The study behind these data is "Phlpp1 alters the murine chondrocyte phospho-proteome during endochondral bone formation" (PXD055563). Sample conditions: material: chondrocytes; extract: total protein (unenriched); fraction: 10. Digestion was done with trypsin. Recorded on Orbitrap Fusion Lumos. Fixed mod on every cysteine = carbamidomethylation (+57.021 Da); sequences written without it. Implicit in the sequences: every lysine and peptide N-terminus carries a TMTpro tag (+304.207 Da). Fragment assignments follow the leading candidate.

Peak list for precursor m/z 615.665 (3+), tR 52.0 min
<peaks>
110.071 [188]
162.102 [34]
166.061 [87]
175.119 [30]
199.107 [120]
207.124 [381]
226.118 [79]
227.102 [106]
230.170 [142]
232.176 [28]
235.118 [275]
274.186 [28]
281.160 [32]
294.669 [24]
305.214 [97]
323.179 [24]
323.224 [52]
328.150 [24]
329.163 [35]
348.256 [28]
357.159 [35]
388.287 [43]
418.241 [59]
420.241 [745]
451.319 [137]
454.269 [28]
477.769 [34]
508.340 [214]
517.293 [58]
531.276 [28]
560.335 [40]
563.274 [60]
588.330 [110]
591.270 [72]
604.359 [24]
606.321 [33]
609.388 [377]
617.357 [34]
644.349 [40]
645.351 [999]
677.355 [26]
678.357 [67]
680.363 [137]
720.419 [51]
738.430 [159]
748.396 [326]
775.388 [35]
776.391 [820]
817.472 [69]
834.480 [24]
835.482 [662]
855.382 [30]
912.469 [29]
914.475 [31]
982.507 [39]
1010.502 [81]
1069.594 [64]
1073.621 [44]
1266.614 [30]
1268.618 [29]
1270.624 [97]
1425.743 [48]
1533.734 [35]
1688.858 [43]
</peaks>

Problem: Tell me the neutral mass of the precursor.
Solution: Neutral mass: 1843.973 Da; formula: (m/z − 1.00728) × 3.

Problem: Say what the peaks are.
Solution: 451.319 y1, 508.340 y2, 609.388 y3, 738.430 y4, 835.482 y5, 418.241 y5++, 1069.594 y7, 1425.743 y11, 420.241 b1, 517.293 b2, 588.330 b3, 645.351 b4, 776.391 b5, 1010.502 b7, 720.419 y4-H2O, 817.472 y5-H2O, 477.769 y6-H2O++, 560.335 a3, 617.357 a4, 748.396 a5, 982.507 a7, 199.107 internal PE-CO, 207.124 internal PH-CO, 226.118 internal PAG, 227.102 internal PE, 235.118 internal PH, 328.150 internal PET, 357.159 internal PAGM, 591.270 internal PAGMPH, 110.071 immonium H, 305.214 cleaved tag

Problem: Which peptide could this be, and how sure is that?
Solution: DPAGMPHPETGK - confident, 99%